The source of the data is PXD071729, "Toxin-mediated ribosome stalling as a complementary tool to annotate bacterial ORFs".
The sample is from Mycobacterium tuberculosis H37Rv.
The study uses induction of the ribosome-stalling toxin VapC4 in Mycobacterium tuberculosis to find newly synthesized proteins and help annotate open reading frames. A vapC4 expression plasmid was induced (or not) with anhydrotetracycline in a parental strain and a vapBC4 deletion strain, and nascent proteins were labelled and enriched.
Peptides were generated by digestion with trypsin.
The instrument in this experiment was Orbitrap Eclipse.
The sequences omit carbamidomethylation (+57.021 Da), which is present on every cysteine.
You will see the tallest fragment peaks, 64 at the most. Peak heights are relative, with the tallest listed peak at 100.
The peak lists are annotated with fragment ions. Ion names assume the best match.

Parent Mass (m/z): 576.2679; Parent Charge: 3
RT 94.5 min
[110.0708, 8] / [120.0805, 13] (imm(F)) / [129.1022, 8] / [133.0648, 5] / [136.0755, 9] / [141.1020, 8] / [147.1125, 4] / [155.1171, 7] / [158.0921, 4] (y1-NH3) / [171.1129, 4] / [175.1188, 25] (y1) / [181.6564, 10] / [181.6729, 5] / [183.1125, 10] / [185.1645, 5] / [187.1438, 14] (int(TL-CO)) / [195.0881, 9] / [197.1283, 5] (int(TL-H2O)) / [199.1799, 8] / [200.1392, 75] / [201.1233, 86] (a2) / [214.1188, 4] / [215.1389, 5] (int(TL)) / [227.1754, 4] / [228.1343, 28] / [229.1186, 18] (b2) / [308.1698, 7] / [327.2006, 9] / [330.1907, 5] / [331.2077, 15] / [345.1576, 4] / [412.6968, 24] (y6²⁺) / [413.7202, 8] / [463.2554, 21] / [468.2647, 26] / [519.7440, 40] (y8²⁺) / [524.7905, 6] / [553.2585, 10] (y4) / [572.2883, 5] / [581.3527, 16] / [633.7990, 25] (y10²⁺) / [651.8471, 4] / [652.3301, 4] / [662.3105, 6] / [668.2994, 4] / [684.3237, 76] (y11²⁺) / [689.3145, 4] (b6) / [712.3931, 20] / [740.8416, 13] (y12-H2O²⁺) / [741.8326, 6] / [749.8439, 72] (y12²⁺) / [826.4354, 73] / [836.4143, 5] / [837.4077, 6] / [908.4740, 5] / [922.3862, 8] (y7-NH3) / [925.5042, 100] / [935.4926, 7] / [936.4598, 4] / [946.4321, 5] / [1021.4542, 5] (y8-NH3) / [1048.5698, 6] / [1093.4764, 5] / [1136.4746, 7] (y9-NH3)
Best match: DLMTLDVDRDCFAR (prob. 0.99)
Modified residues: only the fixed ones
Molecular formula: C71H115N21O25S2
Calculated mass: 1725.7814 Da
Precursor error: +0.2 ppm
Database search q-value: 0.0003
Taxon: Mycobacterium tuberculosis
Observed mass: 1725.782 Da
Stretches of unproven order: D1-L2, L5-D6, V7-D8, R9-D10, C11-A13
Further peaks fit a co-eluting peptide: NIVNMLHGVR (2+, m/z 576.82): b2 228.1343, b3 327.2006, y3 331.2077, b5 572.2883, y5 581.3527, y6 712.3931, y7 826.4354, y8 925.5042